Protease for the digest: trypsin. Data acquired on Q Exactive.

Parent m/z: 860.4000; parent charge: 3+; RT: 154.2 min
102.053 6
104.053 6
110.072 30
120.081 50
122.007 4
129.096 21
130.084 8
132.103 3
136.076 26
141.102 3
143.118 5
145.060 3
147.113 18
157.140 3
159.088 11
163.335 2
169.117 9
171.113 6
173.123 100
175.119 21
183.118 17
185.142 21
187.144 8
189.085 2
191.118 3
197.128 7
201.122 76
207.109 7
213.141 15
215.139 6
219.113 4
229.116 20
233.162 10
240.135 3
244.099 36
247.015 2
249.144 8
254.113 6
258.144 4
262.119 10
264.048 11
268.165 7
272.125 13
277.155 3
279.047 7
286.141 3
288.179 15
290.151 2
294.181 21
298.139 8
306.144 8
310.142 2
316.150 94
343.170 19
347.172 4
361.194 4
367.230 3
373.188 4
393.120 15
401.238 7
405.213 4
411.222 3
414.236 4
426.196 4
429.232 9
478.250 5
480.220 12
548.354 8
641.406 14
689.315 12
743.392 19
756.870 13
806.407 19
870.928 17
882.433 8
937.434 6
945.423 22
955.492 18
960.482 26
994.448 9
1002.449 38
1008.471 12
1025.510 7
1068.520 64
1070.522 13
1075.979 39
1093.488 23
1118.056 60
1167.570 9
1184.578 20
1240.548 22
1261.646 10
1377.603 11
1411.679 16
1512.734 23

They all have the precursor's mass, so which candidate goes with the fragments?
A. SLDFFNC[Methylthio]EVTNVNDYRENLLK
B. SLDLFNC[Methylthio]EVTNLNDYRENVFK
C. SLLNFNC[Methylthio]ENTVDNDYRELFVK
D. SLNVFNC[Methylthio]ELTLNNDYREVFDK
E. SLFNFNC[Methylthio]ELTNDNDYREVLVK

Answer: B

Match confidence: 0.99
Peak labels: [(102.05, "immonium E"), (120.08, "immonium F"), (136.08, "immonium Y"), (147.11, "y1"), (197.13, "y3 2+"), (201.12, "b2"), (277.16, "y2-NH3"), (294.18, "y2"), (298.14, "b3-H2O"), (316.15, "b3"), (401.24, "a4"), (411.22, "b4-H2O"), (429.23, "b4"), (478.25, "y7 2+"), (756.87, "y12 2+"), (806.41, "y13 2+"), (870.93, "y14 2+"), (945.42, "y15 2+"), (955.49, "y7"), (1002.45, "y16 2+"), (1070.52, "y8"), (1075.98, "y17 2+"), (1184.58, "y9"), (1377.60, "b12-H2O"), (1411.68, "y11"), (1512.73, "y12")]